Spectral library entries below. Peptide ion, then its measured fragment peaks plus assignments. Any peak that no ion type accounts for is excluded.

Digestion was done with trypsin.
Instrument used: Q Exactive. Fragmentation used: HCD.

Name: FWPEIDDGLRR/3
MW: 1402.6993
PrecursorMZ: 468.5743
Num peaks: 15
120.08 729 immonium F
159.09 110 immonium W
175.12 197 y1
251.17 125 y4++
306.16 268 a2
308.68 87 y5++
334.16 101 b2
357.53 103 y9+++
422.74 143 y7++
487.26 98 y8++
501.33 88 y4
526.78 59 y9-H2O++
527.27 69 y9-NH3++
535.78 999 y9++
570.24 66 int PEIDD
Conf.: 99%

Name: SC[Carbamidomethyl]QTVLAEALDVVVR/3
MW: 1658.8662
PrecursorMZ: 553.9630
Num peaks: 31
101.07 60 immonium Q
102.06 320 immonium E
157.13 109 int LA-CO
173.09 89 int AE-CO
175.12 205 y1
185.13 99 int LA
201.09 224 int AE
229.12 63 int LD
248.07 91 b2
257.16 61 y2-NH3
272.12 50 int AEA
274.19 110 y2
300.16 51 int ALD
314.17 86 int LAE
373.26 268 y3
376.13 83 b3
459.17 177 b4-H2O
472.33 437 y4
477.18 108 b4
558.23 255 b5-H2O
576.24 178 b5
587.35 999 y5
671.32 94 b6-H2O
700.44 495 y6
742.36 75 b7-H2O
760.37 115 b7
771.47 379 y7
882.50 48 y8-H2O
889.41 63 b8
900.52 224 y8
971.55 172 y9
Conf.: 99%

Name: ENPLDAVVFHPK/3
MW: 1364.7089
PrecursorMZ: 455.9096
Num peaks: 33
102.06 197 a1
110.07 434 immonium H
120.08 262 immonium F
129.10 134 y1-H2O
147.11 114 y1
183.15 793 int PL-CO
187.07 97 int DA
211.14 291 int PL
216.10 114 a2
226.08 601 b2-H2O
226.15 150 y2-H2O
229.12 234 int LD
235.12 150 int HP
244.09 194 b2
244.17 897 y2
285.13 306 int FH
314.18 142 y5++
323.14 112 b3-H2O
326.17 691 int PLD
374.88 103 y10+++
381.22 299 y3
384.20 502 int VFH
397.21 504 int PLDA
496.28 191 int PLDAV
528.29 688 y4
561.82 186 y10++
623.27 109 b6-NH3
627.36 999 y5
640.29 185 b6
726.43 249 y6
797.47 177 y7
912.49 515 y8
1025.58 162 y9
Conf.: 99%

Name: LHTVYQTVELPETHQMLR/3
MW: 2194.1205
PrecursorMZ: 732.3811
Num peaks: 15
110.07 226 immonium H
136.08 301 immonium Y
175.12 224 y1
251.15 526 b2
352.20 134 b3
506.26 420 y8++
684.36 135 y5
724.37 125 b6-H2O
785.41 139 y6
843.44 136 b7
1011.51 999 y8
1071.55 152 b9
1124.58 191 y9
1253.63 183 y10
1352.70 126 y11
Conf.: 99%